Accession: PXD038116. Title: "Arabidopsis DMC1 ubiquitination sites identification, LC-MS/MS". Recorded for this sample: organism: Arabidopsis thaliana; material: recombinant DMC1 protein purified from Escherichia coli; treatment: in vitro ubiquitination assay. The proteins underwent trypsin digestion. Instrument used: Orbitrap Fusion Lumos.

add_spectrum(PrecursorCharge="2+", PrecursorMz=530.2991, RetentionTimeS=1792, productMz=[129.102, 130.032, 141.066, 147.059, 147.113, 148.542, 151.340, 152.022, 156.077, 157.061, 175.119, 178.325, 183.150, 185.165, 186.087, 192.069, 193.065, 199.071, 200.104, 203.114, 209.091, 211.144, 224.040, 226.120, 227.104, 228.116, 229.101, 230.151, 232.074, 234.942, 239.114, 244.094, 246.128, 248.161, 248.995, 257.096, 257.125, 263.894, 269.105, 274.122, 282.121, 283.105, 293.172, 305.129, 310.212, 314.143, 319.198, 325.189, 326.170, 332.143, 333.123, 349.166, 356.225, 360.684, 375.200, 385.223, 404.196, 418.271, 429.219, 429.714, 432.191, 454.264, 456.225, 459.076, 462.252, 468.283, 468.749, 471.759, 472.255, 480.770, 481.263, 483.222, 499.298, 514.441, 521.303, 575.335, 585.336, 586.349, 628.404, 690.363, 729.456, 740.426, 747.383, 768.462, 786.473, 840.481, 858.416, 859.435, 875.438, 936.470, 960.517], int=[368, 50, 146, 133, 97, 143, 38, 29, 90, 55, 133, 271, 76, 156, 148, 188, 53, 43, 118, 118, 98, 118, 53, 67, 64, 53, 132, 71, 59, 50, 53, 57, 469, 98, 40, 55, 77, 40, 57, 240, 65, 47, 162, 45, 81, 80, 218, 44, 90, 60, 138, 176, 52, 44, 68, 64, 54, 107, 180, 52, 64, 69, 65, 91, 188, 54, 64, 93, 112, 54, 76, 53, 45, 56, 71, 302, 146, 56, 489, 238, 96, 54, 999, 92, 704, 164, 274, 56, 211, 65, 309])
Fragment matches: 147.11 (y(1)+); 248.16 (y(2)+); 319.20 (y(3)+); 418.27 (y(4)+); 628.40 (y(6)+); 729.46 (y(7)+); 786.47 (y(8)+); 960.52 (y(9)+); 274.12 (b(2)+); 432.19 (b(4)+); 129.10 (y(1)-H2O+); 230.15 (y(2)-H2O+); 356.23 (y(7)-H2O++); 768.46 (y(8)-H2O+); 385.22 (y(8)-NH3++); 471.76 (y(9)-H2O++); 472.26 (y(9)-NH3++); 246.13 (a(2)+); 404.20 (a(4)+); 310.21 (int. PIV); 333.12 (int. C(pam)GT)
Match: VC(pam)GTPIVATK - 99%
Modified residues: propionamide on C2
Molecular formula: C46H82N12O14S
Calculated mass: 1058.5794 Da
Mass error: +4.0 ppm
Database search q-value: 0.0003
Observed mass: 1058.584 Da
Probably co-isolated: GGAQGDLLC(pam)R, charge 2, m/z 530.76; its peaks: 175.12 (y(1)+); 186.09 (b(3)+); 349.17 (y(2)+); 462.25 (y(3)+); 575.34 (y(4)+); 690.36 (y(5)+); 747.38 (y(6)+); 875.44 (y(7)+)